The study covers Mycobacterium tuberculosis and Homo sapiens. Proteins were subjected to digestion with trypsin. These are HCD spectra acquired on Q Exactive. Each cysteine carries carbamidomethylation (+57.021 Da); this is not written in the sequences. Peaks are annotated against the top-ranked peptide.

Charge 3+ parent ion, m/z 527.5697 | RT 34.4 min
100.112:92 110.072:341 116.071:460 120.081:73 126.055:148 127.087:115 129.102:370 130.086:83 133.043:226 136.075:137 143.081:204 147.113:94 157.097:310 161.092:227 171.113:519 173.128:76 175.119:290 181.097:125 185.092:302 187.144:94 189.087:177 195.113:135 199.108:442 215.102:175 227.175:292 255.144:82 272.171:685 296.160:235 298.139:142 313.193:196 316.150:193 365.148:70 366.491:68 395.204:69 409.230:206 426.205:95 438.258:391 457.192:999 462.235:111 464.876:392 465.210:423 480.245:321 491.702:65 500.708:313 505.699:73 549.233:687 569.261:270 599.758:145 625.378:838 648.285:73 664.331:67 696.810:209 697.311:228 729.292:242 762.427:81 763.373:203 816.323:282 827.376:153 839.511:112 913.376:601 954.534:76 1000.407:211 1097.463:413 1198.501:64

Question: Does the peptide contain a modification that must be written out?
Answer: None to report.

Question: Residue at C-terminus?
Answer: Arginine, i.e. R.

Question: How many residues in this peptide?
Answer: 14 residues long.

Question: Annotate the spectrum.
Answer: 175.119: y1 +R, 272.171: y2 +P, 409.230: y3 +H, 569.261: y4 +C, 729.292: y5 +C, 365.148: y5 2+, 816.323: y6 +S, 913.376: y7 +P, 457.192: y7 2+, 1000.407: y8 +S, 500.708: y8 2+, 1097.463: y9 +P, 549.233: y9 2+, 1198.501: y10 +T, 599.758: y10 2+, 648.285: y11 2+ +P, 696.810: y12 2+ +P, 464.876: y12 3+, 189.087: b2 +ST, 255.144: y2-NH3, 491.702: y8-H2O 2+, 161.092: a2, 157.097: internal PS-CO, 171.113: internal TP-CO, 181.097: internal TP-H2O, 185.092: internal PS, 195.113: internal PP, 199.108: internal TP, 296.160: internal TPP, 480.245: internal PPTPS, 110.072: immonium H, 133.043: immonium C(cam), 465.210: y12 3+ iso1, 697.311: y12 2+ iso1

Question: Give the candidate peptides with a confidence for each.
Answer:
1) STPPTPSPSCCHPR, confident, 99%